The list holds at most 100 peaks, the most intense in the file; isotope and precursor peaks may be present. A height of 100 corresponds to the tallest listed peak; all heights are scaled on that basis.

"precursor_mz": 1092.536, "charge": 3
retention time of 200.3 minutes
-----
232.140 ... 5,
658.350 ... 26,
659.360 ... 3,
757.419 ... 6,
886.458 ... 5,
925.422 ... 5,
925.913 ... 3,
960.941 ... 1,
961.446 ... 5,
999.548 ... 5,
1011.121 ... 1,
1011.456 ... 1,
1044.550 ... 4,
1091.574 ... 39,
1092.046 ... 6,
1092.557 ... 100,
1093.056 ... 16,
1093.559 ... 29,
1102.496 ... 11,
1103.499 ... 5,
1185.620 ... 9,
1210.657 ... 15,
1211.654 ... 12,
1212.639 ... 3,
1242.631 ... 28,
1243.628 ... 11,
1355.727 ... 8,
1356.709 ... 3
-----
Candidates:
- DGKHLYC(+57.02)EVPISYTDAALGGELEVPTLDGR (probable)
Modified residues: carbamidomethylation on C7 | Monoisotopic mass: 3274.5816 Da | Matched intensity: 30% | Source protein: Chaperone protein DnaJ (dnaJ, Q88DU3) | Residues: 262-291 | Species: Pseudomonas putida | Observed mass: 3274.586 Da | Order taken from the database: D1-V9, P10-A16, G19-E21, P25-D28, G29-R30
Annotated peaks:
- y12, 1242.631
- y6, 658.350
- y12 M+1, 1243.628
- b9, 1102.496
- y7, 757.419
- y8, 886.458
- y9, 999.548
- b9 M+1, 1103.499
- b16^2, 925.422
- y2, 232.140
- b17^2, 960.941

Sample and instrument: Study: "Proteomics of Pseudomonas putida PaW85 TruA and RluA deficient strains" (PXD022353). The specimen is from Pseudomonas putida KT2440. Sample details: strain: PaW85 (KT2440 isogenic); material: whole cells; genotype: truA deletion; medium: M9 glucose + casamino acids; time: mid-log phase. Enzyme: trypsin. Run on LTQ Orbitrap XL.